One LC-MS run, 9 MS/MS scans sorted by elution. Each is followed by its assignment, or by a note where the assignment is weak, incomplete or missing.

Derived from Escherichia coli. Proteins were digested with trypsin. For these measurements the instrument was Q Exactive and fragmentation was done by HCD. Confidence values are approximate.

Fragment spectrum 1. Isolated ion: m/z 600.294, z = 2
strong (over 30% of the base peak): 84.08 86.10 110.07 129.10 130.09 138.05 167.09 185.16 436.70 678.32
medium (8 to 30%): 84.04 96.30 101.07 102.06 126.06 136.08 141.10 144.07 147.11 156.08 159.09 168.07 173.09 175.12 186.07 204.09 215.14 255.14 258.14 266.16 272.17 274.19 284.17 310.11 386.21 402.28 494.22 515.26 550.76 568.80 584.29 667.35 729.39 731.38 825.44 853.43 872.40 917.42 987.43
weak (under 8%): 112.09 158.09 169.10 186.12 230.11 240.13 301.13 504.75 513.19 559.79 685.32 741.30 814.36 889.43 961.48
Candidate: VIDH(+57.02)YENPR
Chance of being right: 0.75
Also possible: none in contention
Matched peaks: Imm-E-H2O 84.04 | Imm-L/I 86.10 | Imm-E 102.06 | Imm-H 110.07 | Imm-R-NH3 112.09 | Imm-Y 136.08 | y1-NH3 158.09 | y1 175.12 | a2 185.16 | y2-NH3 255.14 | y2 272.17 | y3 386.21 | y6^2+ 436.70 | y7^2+ 494.22 | y4 515.26 | y8^2+ 550.76 | y5 678.32 | y6 872.40 | y7 987.43

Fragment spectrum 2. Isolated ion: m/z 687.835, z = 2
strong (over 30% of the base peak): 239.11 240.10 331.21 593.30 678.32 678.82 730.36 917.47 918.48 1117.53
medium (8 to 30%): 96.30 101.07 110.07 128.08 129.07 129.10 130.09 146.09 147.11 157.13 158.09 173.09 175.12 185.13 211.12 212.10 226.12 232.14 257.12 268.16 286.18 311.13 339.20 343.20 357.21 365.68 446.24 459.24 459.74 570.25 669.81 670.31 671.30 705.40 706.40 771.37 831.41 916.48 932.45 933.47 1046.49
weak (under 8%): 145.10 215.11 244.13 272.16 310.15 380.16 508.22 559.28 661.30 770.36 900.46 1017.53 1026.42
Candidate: QQANTTHFDVGR picked at isotope +1
Chance of being right: 0.99
Also possible: none in contention
Monoisotopic mass: 1372.6484 Da; Intensity explained: 49%; Cleavages seen: 10 of 11; Order not fixed by the main ion series: none
Matched peaks: a1 101.07 | Imm-H 110.07 | y1-NH3 158.09 | y1 175.12 | y2-NH3 215.11 | y2 232.14 | b2-H2O 239.11 | b2-NH3 240.10 | b2 257.12 | b3-H2O 310.15 | b3-NH3 311.13 | y3 331.21 | y6^2+ 365.68 | y4 446.24 | y10^2+ 559.28 | y5 593.30 | precursor-H2O^2+ 678.32 | precursor-NH3^2+ 678.82 | y6 730.36 | y7 831.41 | y8 932.45 | b9-NH3 1026.42 | y9 1046.49 | y10 1117.53

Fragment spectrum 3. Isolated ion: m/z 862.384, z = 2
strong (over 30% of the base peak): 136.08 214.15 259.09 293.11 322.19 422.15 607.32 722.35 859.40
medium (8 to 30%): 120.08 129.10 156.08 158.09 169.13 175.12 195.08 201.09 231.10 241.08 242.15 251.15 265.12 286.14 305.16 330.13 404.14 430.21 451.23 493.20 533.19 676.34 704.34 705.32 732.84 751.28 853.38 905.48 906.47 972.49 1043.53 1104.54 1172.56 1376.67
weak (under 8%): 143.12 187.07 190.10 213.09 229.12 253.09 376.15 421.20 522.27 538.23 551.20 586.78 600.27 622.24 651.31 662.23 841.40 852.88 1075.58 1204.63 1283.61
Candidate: EEYEEALHDGVEFR picked at isotope +1
Chance of being right: 0.99
Also possible: none in contention
Monoisotopic mass: 1721.7533 Da; Intensity explained: 82%; Cleavages seen: 11 of 13; Order not fixed by the main ion series: G10-V11
Matched peaks: Imm-F 120.08 | Imm-Y 136.08 | y1-NH3 158.09 | y1 175.12 | internal EA 201.09 | internal VE 229.12 | a2 231.10 | b2-H2O 241.08 | internal LH 251.15 | internal HD 253.09 | b2 259.09 | internal EY-CO 265.12 | internal GVE 286.14 | internal EY 293.11 | y2-NH3 305.16 | y2 322.19 | internal EEA 330.13 | b3-H2O 404.14 | y7-H2O^2+ 421.20 | b3 422.15 | y7^2+ 430.21 | y3 451.23 | internal YEEA 493.20 | y9^2+ 522.27 | b4-H2O 533.19 | b4 551.20 | y10^2+ 586.78 | y5 607.32 | y11^2+ 651.31 | b5-H2O 662.23 | y6-H2O 704.34 | y6-NH3 705.32 | y6 722.35 | y12^2+ 732.84 | b6 751.28 | y7-H2O 841.40 | precursor-H2O^2+ 852.88 | precursor-NH3^2+ 853.38 | y7 859.40 | y8 972.49 | y9 1043.53 | y10 1172.56 | y11-H2O 1283.61

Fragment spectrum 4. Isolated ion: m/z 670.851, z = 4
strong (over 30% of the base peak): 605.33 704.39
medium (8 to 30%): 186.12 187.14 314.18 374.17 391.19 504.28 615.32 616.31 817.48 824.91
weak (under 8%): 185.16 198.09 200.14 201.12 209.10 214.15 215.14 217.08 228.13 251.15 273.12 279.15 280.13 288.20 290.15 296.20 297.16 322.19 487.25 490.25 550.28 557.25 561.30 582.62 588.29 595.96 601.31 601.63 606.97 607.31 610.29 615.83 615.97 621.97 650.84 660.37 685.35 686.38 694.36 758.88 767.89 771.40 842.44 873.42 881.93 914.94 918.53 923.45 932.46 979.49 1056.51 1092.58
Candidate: (+57.02)-KQVSDGVAHIHASFNNTIVTITDR
Chance of being right: 0.80
Also possible: K(+57.02)QVSDGVAHIHASFNNTIVTITDR (0.05)
The peaks do not settle the modification site.
Matched peaks for the leading candidate: b1 186.12 | internal TI-CO 187.14 | internal QV-CO 200.14 | internal VT 201.12 | internal AH 209.10 | internal TI 215.14 | internal TD 217.08 | internal QV 228.13 | internal HI 251.15 | y2-NH3 273.12 | y2 290.15 | b2-NH3 297.16 | b2 314.18 | internal AHI 322.19 | y3-NH3 374.17 | y3 391.19 | y4-NH3 487.25 | b9^2+ 490.25 | y4 504.28 | b15^3+ 550.28 | b16^3+ 588.29 | y5 605.33 | b17^3+ 621.97 | b12^2+ 650.84 | b13-H2O^2+ 685.35 | y6-H2O 686.38 | b13^2+ 694.36 | y6 704.39 | b14-H2O^2+ 758.88 | b14^2+ 767.89 | b7 771.40 | y7 817.48 | b15^2+ 824.91 | b8 842.44 | b16-NH3^2+ 873.42 | b16^2+ 881.93 | y8 918.53 | b17-H2O^2+ 923.45 | b17^2+ 932.46 | b9 979.49 | b10 1092.58

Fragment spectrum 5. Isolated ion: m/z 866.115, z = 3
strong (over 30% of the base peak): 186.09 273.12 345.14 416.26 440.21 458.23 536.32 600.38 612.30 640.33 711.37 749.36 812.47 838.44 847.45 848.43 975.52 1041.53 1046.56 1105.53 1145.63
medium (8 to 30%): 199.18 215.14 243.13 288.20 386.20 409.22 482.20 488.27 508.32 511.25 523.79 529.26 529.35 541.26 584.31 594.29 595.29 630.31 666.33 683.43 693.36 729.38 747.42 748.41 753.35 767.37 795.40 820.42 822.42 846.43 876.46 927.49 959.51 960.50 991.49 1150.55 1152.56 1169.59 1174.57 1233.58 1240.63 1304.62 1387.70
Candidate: LLTAHPDVQAVFAQNDEM(+15.99)ALGALR
Chance of being right: 0.99
Also possible: none in contention
Monoisotopic mass: 2595.3115 Da; Intensity explained: 45%; Cleavages seen: 15 of 23; Order not fixed by the main ion series: L1-H5, P6-D7, V8-Q9, G21-A22, L23-R24
Matched peaks: a2 199.18 | y2 288.20 | y4 416.26 | internal PDVQ 440.21 | b9^2+ 488.27 | a5 508.32 | internal PDVQA 511.25 | b10^2+ 523.79 | y5 529.35 | b5 536.32 | y6 600.38 | y7 747.42 | b7 748.41 | y14-NH3^2+ 767.37 | y8 876.46 | y9-CH4SO 927.49 | b9 975.52 | y9 991.49 | y10-CH4SO 1041.53 | b10 1046.56 | y10 1105.53 | b11 1145.63 | y11-CH4SO 1169.59 | y11 1233.58 | y12-CH4SO 1240.63 | y12 1304.62 | y13-CH4SO 1387.70

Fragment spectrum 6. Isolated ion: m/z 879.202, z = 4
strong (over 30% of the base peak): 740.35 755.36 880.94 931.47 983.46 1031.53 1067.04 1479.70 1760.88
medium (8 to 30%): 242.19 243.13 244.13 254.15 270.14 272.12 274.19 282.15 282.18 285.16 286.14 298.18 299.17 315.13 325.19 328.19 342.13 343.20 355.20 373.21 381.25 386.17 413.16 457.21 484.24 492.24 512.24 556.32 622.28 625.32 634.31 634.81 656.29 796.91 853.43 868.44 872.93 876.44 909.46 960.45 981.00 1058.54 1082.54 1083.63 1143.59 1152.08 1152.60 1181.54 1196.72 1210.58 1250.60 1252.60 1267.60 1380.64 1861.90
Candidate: DKPEDAVLDVQGIATVTPAIVQACTQDKQANFK
Chance of being right: 0.90
Also possible: none in contention
Monoisotopic mass: 3512.7821 Da; Intensity explained: 41%; Cleavages seen: 9 of 32; Order not fixed by the main ion series: D1-K2, E4-A6, I13-K33
Matched peaks: b2 244.13 | internal TPA 270.14 | internal PAI 282.18 | internal VQG 285.16 | internal DAV 286.14 | internal VTP 298.18 | internal QGI 299.17 | internal VLD 328.19 | internal PED 342.13 | internal GIAT 343.20 | internal KPE 355.20 | internal ATVT 373.21 | internal PAIV 381.25 | internal PEDA 413.16 | b9^2+ 492.24 | internal PEDAV 512.24 | b12^2+ 634.31 | b12^2+ isotope 634.81 | b6 656.29 | b7 755.36 | b8 868.44 | y16-NH3^2+ 872.93 | b9 983.46 | y30^3+ 1058.54 | b10 1082.54 | y22-H2O^2+ 1143.59 | y22^2+ 1152.60 | b11 1210.58 | b12-NH3 1250.60 | b12 1267.60

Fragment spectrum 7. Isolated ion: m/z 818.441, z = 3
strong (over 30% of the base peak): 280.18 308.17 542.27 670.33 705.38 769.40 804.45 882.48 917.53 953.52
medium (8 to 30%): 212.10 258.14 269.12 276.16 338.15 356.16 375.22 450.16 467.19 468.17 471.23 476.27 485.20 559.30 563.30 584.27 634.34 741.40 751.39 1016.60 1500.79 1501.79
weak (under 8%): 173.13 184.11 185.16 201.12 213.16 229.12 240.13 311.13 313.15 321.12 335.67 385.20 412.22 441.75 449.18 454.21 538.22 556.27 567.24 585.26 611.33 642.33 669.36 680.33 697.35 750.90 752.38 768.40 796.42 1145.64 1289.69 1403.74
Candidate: (+57.02)-HIYAQVIAPNGSEVLVAASTVEK
Chance of being right: 0.60
Also possible: H(+57.02)IYAQVIAPNGSEVLVAASTVEK (0.15)
The peaks do not settle the modification site.
Matched peaks for the leading candidate: internal TV-CO 173.13 | internal PN-CO 184.11 | internal VI-CO 185.16 | internal TV 201.12 | internal PN 212.10 | internal VI 213.16 | internal EV 229.12 | y2-H2O 258.14 | internal PNG 269.12 | y2 276.16 | a2 280.18 | b2 308.17 | b5^2+ 335.67 | internal PNGS 356.16 | y3 375.22 | b6^2+ 385.20 | b7^2+ 441.75 | b3 471.23 | y4 476.27 | internal PNGSE 485.20 | b4 542.27 | y5 563.30 | internal PNGSEV 584.27 | b11^2+ 611.33 | y6 634.34 | a5 642.33 | b5 670.33 | y7 705.38 | a6 741.40 | y15^2+ 750.90 | b6-H2O 751.39 | b6 769.40 | y8 804.45 | b7 882.48 | y9 917.53 | b8 953.52 | y10 1016.60 | y11 1145.64 | y13 1289.69 | y14 1403.74 | y15 1500.79 | y15 isotope 1501.79

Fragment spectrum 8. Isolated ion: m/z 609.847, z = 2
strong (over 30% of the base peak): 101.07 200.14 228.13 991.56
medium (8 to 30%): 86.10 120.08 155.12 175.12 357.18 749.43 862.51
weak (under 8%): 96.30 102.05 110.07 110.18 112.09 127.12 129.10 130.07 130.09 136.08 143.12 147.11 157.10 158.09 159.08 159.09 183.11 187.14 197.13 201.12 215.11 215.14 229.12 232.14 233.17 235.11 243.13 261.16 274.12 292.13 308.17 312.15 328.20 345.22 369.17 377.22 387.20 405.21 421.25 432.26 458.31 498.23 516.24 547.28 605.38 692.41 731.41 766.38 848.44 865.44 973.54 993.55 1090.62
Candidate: (+57.02)-AVEIGSFLLGR
Chance of being right: 0.85
Also possible: none in contention
Monoisotopic mass: 1217.6768 Da; Intensity explained: 81%; Cleavages seen: 10 of 10; Order not fixed by the main ion series: none
Matched peaks: Imm-L/I 86.10 | a1 101.07 | Imm-E 102.05 | Imm-R-NH3 112.09 | Imm-F 120.08 | y1-NH3 158.09 | y1 175.12 | a2 200.14 | internal VE-CO 201.12 | y2-NH3 215.11 | internal EI-CO 215.14 | b2 228.13 | internal VE 229.12 | y2 232.14 | internal FL-CO 233.17 | internal SF 235.11 | internal EI 243.13 | internal FL 261.16 | internal GSF-H2O 274.12 | internal GSF 292.13 | y3-NH3 328.20 | y3 345.22 | b3 357.18 | internal IGSF 405.21 | y4 458.31 | y5 605.38 | y6 692.41 | y7-H2O 731.41 | y7 749.43 | y8 862.51 | y9-H2O 973.54 | y9 991.56 | y10 1090.62

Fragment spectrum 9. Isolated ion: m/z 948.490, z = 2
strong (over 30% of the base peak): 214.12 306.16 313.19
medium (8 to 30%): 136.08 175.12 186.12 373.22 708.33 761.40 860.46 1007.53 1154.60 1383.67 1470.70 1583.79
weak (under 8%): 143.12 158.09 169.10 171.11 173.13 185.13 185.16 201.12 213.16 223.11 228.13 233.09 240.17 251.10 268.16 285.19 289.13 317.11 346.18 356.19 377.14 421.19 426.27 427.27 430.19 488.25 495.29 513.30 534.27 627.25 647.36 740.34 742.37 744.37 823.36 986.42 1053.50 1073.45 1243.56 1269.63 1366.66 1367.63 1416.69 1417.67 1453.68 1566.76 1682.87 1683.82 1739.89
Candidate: (+57.02)-VGVLSNDFFVNLLDMR
Chance of being right: 0.75
Also possible: none in contention
Matched peaks: y1-NH3 158.09 | internal LS-CO 173.13 | y1 175.12 | internal VL-CO 185.16 | a2 186.12 | internal LS 201.12 | internal VL 213.16 | b2 214.12 | internal NL 228.13 | a3 285.19 | y2-NH3 289.13 | y2 306.16 | b3 313.19 | internal SND 317.11 | internal NDF 377.14 | y3 421.19 | b4 426.27 | internal LSND 430.19 | b5-H2O 495.29 | b5 513.30 | y4 534.27 | y5 647.36 | b7 742.37 | y6-NH3 744.37 | y6 761.40 | y7 860.46 | y8 1007.53 | y9 1154.60 | y10 1269.63 | y11-NH3 1366.66 | y11 1383.67 | y12-NH3 1453.68 | y12 1470.70 | y13-NH3 1566.76 | y13 1583.79 | y14 1682.87